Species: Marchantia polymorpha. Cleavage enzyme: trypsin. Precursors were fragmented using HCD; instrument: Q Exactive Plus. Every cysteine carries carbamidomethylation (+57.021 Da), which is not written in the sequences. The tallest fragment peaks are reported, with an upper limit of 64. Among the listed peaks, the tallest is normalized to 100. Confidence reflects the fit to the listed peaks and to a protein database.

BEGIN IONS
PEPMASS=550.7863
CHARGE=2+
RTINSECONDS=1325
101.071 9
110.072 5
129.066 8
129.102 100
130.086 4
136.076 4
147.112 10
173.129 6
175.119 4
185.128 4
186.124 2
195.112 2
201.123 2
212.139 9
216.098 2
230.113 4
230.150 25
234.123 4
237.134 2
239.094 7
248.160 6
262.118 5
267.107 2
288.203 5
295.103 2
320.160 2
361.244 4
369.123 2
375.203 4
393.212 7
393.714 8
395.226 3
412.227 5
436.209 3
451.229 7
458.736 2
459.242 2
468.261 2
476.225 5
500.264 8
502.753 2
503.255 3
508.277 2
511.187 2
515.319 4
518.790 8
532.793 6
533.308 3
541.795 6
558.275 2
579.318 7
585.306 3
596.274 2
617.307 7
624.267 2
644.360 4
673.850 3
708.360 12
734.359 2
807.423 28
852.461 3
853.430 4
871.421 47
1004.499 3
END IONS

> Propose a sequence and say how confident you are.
{"TKYEAM(+15.99)LTK": 0.99}

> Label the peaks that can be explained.
| m/z | ion |
|---|---|
| 129.10 | y1-H2O |
| 130.09 | y1-NH3 |
| 136.08 | Imm-Y |
| 147.11 | y1 |
| 212.14 | b2-H2O |
| 230.15 | b2 |
| 248.16 | y2 |
| 361.24 | y3 |
| 375.20 | b3-H2O |
| 393.21 | b3 |
| 436.21 | y7++ |
| 468.26 | y8-CH4SO++ |
| 500.26 | y8++ |
| 508.28 | y4 |
| 511.19 | internal YEAM(+15.99) |
| 515.32 | y5-CH4SO |
| 518.79 | precursor-CH4SO++ |
| 579.32 | y5 |
| 644.36 | y6-CH4SO |
| 708.36 | y6 |
| 807.42 | y7-CH4SO |
| 871.42 | y7 |

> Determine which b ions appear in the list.
b2 and b3.

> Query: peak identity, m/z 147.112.
Peak at m/z 147.112, assigned y1: the last residue (K), charge 1+.

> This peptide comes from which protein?
Zn-dependent PLC domain-containing protein (AXG93_3242s1490, A0A176WK08), residues 98 to 106.

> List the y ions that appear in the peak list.
y1, y2, y3, y4, y5, y6, y7 and y8.